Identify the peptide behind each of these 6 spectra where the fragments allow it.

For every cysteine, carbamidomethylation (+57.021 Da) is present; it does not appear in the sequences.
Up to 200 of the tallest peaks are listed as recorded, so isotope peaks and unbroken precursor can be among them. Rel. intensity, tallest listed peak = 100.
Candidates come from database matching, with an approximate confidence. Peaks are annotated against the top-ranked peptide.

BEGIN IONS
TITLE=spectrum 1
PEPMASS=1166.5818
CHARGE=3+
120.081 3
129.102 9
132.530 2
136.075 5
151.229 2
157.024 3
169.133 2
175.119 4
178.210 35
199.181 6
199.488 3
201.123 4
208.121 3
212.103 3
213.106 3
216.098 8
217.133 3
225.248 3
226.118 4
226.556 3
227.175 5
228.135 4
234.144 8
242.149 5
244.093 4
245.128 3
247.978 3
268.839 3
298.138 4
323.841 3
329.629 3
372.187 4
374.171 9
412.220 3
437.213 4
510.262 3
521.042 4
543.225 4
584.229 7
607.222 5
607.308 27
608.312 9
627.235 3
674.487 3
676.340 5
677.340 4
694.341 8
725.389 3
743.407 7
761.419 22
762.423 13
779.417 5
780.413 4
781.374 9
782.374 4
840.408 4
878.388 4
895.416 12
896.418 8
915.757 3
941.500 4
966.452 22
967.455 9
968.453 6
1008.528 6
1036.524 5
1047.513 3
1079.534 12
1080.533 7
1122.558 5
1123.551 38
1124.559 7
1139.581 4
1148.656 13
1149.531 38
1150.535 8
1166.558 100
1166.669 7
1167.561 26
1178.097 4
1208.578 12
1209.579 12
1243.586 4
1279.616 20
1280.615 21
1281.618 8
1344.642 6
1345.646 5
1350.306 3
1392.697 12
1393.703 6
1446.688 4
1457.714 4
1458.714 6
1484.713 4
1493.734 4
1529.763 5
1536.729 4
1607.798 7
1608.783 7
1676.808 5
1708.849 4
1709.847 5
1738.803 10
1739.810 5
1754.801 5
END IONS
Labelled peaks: 234.144 y2 +SK, 607.308 y5 +PFE, 694.341 y6 +S, 781.374 y7 +S, 895.416 y8 +N, 966.452 y9 +A, 1079.534 y10 +I, 1208.578 y11 +E, 1279.616 y12 +A, 1392.697 y13 +L, 1493.734 y14 +T, 1607.798 y15 +N, 1708.849 y16 +T, 227.175 b2 +LL, 761.419 b6, 1344.642 b11, 1457.714 b12 +I, 129.102 y1-H2O, 878.388 y8-NH3, 743.407 b6-H2O, 199.181 a2, 372.187 QDK internal, 374.171 PFE internal, 584.229 PQNED internal, 120.081 Imm-F, 136.075 Imm-Y, 608.312 y5 M+1, 762.423 b6 M+1, 782.374 y7 M+1, 896.418 y8 M+1, 967.455 y9 M+1, 968.453 y9 M+2, 1080.533 y10 M+1, 1209.579 y11 M+1, 1280.615 y12 M+1, 1281.618 y12 M+2, 1345.646 b11 M+1, 1393.703 y13 M+1, 1458.714 b12 M+1, 1608.783 y15 M+1, 1709.847 y16 M+1
Peptide matches: {"LLQDKYPQNEDIAM(ox)LTNTLAEIANSSPFESK isolated at M+1": "fairly confident, 85%"}
Chemical formula: C152H242N38O54S
Monoisotopic mass: 3495.7079 Da

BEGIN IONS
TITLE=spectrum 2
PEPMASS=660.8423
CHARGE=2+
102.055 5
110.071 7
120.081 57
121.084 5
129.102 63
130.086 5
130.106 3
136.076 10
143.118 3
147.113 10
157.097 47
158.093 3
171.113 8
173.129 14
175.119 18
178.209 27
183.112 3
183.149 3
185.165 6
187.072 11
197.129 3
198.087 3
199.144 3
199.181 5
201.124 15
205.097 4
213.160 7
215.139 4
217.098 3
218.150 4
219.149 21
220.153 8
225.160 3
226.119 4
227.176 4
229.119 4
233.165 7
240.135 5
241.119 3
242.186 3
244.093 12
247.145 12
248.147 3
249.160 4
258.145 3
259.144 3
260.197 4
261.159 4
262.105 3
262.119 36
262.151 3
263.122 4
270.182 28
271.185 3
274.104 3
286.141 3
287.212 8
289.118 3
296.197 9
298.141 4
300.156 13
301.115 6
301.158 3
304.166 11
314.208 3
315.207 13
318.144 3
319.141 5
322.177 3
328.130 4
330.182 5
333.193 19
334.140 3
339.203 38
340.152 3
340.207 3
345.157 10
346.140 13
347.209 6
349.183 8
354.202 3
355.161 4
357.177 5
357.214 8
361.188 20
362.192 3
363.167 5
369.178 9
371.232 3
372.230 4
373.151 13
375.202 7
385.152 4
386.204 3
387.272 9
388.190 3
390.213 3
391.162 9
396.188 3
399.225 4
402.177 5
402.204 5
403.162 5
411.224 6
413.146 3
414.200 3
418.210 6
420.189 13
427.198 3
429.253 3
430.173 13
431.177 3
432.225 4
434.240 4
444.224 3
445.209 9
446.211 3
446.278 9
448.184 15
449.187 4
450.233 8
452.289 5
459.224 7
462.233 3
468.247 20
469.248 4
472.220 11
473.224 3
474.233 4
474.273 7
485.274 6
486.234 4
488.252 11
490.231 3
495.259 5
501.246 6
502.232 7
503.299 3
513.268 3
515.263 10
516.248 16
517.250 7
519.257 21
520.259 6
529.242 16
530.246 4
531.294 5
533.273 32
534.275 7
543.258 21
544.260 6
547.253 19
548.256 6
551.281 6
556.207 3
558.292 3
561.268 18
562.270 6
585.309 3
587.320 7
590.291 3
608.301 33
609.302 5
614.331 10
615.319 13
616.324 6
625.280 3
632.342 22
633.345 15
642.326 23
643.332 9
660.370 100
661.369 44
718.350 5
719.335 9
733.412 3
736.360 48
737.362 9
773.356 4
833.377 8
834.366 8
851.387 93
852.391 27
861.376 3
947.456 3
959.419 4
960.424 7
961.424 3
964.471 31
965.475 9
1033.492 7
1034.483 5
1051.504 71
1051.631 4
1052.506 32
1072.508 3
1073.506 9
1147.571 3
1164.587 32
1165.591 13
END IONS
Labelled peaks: 175.119 y1 +R, 262.151 y2 +S, 349.183 y3 +S, 450.233 y4 +T, 551.281 y5 +T, 608.301 y6 +G, 736.360 y7 +Q, 851.387 y8 +D, 964.471 y9 +I, 1051.504 y10 +S, 1164.587 y11 +L, 158.093 y1-NH3, 432.225 y4-H2O, 533.273 y5-H2O, 590.291 y6-H2O, 718.350 y7-H2O, 719.335 y7-NH3, 833.377 y8-H2O, 834.366 y8-NH3, 1033.492 y10-H2O, 1147.571 y11-NH3, 296.197 LSI-H2O internal, 301.115 DQG internal, 314.208 LSI internal, 357.177 IDQ internal, 388.190 QGTT internal, 414.200 IDQG internal, 534.275 y5-H2O M+1, 609.302 y6 M+1, 737.362 y7 M+1, 852.391 y8 M+1, 965.475 y9 M+1, 1034.483 y10-H2O M+1, 1052.506 y10 M+1, 1165.591 y11 M+1
Peptide matches: {"(ac)-ILSIDQGTTSSR isolated at M+1": "fairly confident, 90%"}
Chemical formula: C54H94N16O22
Monoisotopic mass: 1318.6729 Da

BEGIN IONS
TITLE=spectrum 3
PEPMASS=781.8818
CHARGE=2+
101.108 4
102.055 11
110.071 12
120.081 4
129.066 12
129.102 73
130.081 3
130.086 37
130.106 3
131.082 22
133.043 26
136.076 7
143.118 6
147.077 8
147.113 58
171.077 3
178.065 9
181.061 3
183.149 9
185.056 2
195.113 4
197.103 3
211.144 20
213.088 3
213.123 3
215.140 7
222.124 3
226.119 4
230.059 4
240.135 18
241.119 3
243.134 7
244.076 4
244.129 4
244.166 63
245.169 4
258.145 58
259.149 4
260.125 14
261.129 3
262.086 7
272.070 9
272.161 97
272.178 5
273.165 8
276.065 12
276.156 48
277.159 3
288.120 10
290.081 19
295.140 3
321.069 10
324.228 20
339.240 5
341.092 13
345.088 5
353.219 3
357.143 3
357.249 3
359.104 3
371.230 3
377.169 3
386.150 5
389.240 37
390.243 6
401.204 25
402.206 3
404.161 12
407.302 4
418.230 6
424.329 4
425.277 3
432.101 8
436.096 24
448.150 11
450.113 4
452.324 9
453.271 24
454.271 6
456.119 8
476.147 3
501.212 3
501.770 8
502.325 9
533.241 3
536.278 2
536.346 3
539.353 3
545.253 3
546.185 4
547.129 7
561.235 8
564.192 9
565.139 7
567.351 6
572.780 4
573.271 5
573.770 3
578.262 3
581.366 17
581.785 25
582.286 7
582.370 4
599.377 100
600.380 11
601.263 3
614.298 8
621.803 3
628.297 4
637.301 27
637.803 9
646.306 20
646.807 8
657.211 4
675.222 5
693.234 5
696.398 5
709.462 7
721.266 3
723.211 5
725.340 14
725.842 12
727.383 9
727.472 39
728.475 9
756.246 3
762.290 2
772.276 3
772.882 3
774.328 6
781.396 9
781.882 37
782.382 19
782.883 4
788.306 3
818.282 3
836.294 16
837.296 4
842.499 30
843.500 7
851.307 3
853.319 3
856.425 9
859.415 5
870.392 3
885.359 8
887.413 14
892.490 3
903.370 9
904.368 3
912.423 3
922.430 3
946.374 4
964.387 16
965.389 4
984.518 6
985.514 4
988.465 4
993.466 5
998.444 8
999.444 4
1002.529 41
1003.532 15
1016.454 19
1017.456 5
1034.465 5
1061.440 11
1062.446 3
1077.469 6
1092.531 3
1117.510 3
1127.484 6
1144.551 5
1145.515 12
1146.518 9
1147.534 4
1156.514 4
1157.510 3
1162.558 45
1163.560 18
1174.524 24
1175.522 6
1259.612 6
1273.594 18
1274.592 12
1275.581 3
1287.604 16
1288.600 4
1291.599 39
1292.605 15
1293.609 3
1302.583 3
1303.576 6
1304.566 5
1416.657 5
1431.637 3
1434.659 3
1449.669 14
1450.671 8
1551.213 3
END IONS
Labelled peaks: no assignments
Peptide matches: none found

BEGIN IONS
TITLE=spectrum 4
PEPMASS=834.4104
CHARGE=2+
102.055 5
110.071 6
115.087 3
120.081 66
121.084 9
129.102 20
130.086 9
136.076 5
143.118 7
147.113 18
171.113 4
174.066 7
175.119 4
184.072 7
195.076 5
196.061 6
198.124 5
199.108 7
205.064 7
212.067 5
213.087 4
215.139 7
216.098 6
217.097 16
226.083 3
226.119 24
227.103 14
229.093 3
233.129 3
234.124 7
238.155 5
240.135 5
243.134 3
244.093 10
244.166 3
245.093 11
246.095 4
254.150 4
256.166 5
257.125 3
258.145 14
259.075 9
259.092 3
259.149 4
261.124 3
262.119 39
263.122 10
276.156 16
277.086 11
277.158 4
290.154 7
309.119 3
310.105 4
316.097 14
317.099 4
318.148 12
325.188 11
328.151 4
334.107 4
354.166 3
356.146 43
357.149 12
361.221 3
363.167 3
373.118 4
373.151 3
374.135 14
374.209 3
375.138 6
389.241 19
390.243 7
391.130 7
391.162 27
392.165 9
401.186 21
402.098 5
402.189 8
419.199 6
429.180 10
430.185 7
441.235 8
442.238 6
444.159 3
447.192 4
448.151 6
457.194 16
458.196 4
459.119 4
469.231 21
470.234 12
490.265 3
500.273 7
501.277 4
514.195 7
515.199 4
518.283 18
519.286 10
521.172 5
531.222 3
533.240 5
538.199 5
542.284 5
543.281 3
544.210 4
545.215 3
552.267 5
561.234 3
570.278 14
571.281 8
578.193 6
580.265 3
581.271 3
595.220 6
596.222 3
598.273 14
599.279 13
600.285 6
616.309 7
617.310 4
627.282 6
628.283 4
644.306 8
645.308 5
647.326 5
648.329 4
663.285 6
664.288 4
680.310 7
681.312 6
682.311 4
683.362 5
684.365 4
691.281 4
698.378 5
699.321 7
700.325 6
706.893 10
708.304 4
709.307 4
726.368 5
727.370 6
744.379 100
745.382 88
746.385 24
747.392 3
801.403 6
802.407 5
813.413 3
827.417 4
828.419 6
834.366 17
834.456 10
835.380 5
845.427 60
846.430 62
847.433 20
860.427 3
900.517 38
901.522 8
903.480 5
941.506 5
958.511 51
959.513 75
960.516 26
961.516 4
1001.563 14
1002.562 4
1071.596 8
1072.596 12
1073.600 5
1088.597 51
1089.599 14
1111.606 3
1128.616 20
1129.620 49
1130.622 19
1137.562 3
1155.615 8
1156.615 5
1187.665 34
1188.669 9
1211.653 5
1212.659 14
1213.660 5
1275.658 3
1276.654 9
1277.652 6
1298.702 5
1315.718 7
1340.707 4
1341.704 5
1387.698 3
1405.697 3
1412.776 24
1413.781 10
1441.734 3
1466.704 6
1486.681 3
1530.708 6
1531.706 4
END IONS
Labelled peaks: 147.113 y1 +K, 276.156 y2 +E, 389.241 y3 +I, 518.283 y4 +E, 647.326 y5 +E, 744.379 y6 +P, 845.427 y7 +T, 958.511 y8 +I, 1071.596 y9 +I, 1128.616 y10 +G, 1275.658 y11 +M(ox), 262.119 b2 +FN, 391.162 b3 +E, 538.199 b4 +M(ox), 595.220 b5 +G, 708.304 b6 +I, 129.102 y1-H2O, 130.086 y1-NH3, 258.145 y2-H2O, 500.273 y4-H2O, 726.368 y6-H2O, 827.417 y7-H2O, 1211.653 y11-CH4SO, 1340.707 y12-CH4SO, 245.093 b2-NH3, 373.151 b3-H2O, 374.135 b3-NH3, 521.172 b4-NH3, 531.222 b5-CH4SO, 578.193 b5-NH3, 644.306 b6-CH4SO, 691.281 b6-NH3, 234.124 a2, 363.167 a3, 680.310 a6, 801.403 p-CH4SO++, 316.097 EM(ox)G-H2O internal, 318.148 M(ox)GI internal, 328.151 TPE internal, 334.107 EM(ox)G internal, 356.146 PEE internal, 373.118 NEM(ox)-H2O internal, 391.130 NEM(ox) internal, 441.235 ITPE internal, 447.192 EM(ox)GI internal, 448.151 NEM(ox)G internal, 457.194 TPEE internal, 469.231 PEEI internal, 598.273 PEEIE internal, 102.055 Imm-E, 120.081 Imm-F, 121.084 Imm-F M+1, 246.095 b2-NH3 M+1, 259.149 y2-H2O M+1, 263.122 b2 M+1, 277.158 y2 M+1, 317.099 EM(ox)G-H2O internal M+1, 357.149 PEE internal M+1, 375.138 b3-NH3 M+1, 390.243 y3 M+1, 392.165 b3 M+1, 458.196 TPEE internal M+1, 470.234 PEEI internal M+1, 501.277 y4-H2O M+1, 519.286 y4 M+1, 596.222 b5 M+1, 599.279 PEEIE internal M+1, 600.285 PEEIE internal M+2, 645.308 b6-CH4SO M+1, 648.329 y5 M+1, 681.312 a6 M+1, 682.311 a6 M+2, 709.307 b6 M+1, 727.370 y6-H2O M+1, 745.382 y6 M+1, 746.385 y6 M+2, 747.392 y6 M+3, 828.419 y7-H2O M+1, 846.430 y7 M+1, 847.433 y7 M+2, 959.513 y8 M+1, 960.516 y8 M+2, 961.516 y8 M+3, 1072.596 y9 M+1, 1073.600 y9 M+2, 1129.620 y10 M+1, 1130.622 y10 M+2, 1212.659 y11-CH4SO M+1, 1213.660 y11-CH4SO M+2, 1276.654 y11 M+1, 1277.652 y11 M+2, 1341.704 y12-CH4SO M+1
Peptide matches: {"FNEM(ox)GIITPEEIEK isolated at M+2": "confident, 99%"}
Chemical formula: C73H116N16O26S
Monoisotopic mass: 1664.7967 Da

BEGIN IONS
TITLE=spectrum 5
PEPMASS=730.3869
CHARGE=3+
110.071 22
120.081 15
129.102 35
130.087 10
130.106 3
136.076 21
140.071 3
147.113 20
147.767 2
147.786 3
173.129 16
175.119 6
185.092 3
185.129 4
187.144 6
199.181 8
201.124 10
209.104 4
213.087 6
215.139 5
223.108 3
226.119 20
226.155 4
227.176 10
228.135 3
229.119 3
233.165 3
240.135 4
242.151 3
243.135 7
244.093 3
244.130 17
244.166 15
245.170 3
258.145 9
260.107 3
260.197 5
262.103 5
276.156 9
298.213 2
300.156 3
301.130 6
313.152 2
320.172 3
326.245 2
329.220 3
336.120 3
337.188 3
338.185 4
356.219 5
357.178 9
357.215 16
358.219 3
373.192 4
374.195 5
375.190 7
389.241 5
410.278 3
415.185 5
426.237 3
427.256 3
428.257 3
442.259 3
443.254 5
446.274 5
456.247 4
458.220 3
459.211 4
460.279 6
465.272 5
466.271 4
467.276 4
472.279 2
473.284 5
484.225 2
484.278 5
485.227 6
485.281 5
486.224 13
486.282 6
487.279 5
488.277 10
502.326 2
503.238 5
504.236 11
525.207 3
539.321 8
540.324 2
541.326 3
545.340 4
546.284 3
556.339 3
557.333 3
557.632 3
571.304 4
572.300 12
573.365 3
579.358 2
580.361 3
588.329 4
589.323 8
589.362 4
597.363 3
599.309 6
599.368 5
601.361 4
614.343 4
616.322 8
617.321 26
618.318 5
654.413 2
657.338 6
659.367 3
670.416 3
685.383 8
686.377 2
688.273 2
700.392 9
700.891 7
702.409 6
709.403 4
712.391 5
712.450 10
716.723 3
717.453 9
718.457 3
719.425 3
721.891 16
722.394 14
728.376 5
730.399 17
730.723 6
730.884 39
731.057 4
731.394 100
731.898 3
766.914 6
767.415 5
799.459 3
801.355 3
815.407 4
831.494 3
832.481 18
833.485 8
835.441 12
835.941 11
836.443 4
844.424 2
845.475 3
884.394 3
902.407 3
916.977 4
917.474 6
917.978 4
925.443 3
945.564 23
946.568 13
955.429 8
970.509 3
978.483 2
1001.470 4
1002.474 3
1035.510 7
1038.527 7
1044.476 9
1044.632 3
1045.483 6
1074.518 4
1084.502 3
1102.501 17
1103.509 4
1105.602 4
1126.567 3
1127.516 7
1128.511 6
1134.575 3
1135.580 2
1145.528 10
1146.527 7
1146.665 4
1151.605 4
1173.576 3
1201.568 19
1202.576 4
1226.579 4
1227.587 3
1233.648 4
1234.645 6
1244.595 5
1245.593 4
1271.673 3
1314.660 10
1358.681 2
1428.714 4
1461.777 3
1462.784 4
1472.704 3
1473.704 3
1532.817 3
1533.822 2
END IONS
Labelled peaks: 147.113 y1 +K, 276.156 y2 +E, 389.241 y3 +I, 502.326 y4 +I, 589.362 y5 +S, 717.453 y6 +K, 832.481 y7 +D, 945.564 y8 +L, 473.284 y8++, 1044.632 y9 +V, 659.367 y12++ +GDT, 1461.777 y14 +SG, 1532.817 y15 +A, 766.914 y15++, 835.441 y16++ +H, 916.977 y17++ +Y, 243.135 b2 +(ac)-SI, 356.219 b3 +L, 129.102 y1-H2O, 130.087 y1-NH3, 258.145 y2-H2O, 215.139 a2, 329.220 KSI internal, 357.215 LDK internal, 443.254 SIIE internal, 110.071 Imm-H, 136.076 Imm-Y, 130.106 y1-H2O M+1, 358.219 LDK internal M+1, 718.457 y6 M+1, 767.415 y15++ M+1, 833.485 y7 M+1, 835.941 y16++ M+1, 836.443 y16++ M+2, 917.474 y17++ M+1, 917.978 y17++ M+2, 946.568 y8 M+1, 1462.784 y14 M+1, 1533.822 y15 M+1
Peptide matches: {"(ac)-SILYHASGGDTVLDKSIIEK isolated at M+1": "confident, 99%"}
Chemical formula: C97H158N24O33
Monoisotopic mass: 2187.1423 Da

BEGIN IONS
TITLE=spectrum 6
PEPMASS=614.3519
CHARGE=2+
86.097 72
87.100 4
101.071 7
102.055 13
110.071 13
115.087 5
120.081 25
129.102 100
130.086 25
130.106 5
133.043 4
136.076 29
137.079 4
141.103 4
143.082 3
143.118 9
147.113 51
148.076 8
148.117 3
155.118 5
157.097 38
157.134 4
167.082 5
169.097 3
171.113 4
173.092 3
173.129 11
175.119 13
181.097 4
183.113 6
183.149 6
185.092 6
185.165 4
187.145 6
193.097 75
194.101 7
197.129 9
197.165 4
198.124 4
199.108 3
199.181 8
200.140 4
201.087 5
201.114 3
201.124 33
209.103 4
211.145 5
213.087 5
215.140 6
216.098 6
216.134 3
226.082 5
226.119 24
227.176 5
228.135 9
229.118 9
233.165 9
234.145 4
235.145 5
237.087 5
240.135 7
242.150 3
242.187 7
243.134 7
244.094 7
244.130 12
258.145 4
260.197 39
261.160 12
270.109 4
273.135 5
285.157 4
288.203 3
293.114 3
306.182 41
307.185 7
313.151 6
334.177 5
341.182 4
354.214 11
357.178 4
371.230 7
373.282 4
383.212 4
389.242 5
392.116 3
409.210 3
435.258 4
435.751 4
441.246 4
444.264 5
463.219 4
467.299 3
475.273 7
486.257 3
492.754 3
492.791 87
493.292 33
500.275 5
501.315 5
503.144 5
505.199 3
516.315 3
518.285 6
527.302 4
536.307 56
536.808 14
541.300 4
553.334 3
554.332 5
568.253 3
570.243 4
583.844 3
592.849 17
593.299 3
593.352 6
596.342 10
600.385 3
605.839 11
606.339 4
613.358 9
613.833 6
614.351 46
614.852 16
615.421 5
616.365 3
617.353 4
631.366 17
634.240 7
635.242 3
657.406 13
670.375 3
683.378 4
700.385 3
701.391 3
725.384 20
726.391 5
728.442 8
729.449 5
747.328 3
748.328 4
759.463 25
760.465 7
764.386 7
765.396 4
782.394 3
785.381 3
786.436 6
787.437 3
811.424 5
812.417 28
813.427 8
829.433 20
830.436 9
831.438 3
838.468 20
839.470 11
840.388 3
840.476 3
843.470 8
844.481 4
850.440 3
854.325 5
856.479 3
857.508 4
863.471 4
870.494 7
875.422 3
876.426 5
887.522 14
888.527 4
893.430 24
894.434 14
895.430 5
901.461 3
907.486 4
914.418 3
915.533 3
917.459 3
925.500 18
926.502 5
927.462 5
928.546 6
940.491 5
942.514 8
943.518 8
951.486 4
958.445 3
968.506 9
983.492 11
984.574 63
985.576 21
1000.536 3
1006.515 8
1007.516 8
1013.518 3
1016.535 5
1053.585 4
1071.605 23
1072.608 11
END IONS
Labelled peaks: 147.113 y1 +K, 260.197 y2 +I, 389.242 y3 +E, 518.285 y4 +E, 631.366 y5 +L, 759.463 y6 +K, 887.522 y7 +Q, 444.264 y7++, 984.574 y8 +P, 492.791 y8++, 1071.605 y9 +S, 536.307 y9++, 243.134 b2 +(ac)-IS, 596.342 b5 +PQK, 838.468 b7 +LE, 129.102 y1-H2O, 130.086 y1-NH3, 242.187 y2-H2O, 371.230 y3-H2O, 500.275 y4-H2O, 870.494 y7-NH3, 435.258 y7-H2O++, 435.751 y7-NH3++, 527.302 y9-H2O++, 215.140 a2, 313.151 SPQ internal, 354.214 PQK internal, 441.246 SPQK internal, 467.299 PQKL internal, 725.384 PQKLEE internal, 86.097 Imm-L/I, 101.071 Imm-Q, 102.055 Imm-E, 87.100 Imm-L/I M+1, 130.106 y1-H2O M+1, 148.117 y1 M+1, 493.292 y8++ M+1, 536.808 y9++ M+1, 726.391 PQKLEE internal M+1, 760.465 y6 M+1, 839.470 b7 M+1, 840.476 b7 M+2, 888.527 y7 M+1, 985.576 y8 M+1, 1072.608 y9 M+1
Peptide matches: {"(ac)-ISPQKLEEIK isolated at M+1": "fairly confident, 90%"}
Chemical formula: C55H95N13O18
Monoisotopic mass: 1225.6918 Da

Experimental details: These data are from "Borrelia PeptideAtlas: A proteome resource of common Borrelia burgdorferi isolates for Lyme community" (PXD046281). Sample from Borreliella burgdorferi. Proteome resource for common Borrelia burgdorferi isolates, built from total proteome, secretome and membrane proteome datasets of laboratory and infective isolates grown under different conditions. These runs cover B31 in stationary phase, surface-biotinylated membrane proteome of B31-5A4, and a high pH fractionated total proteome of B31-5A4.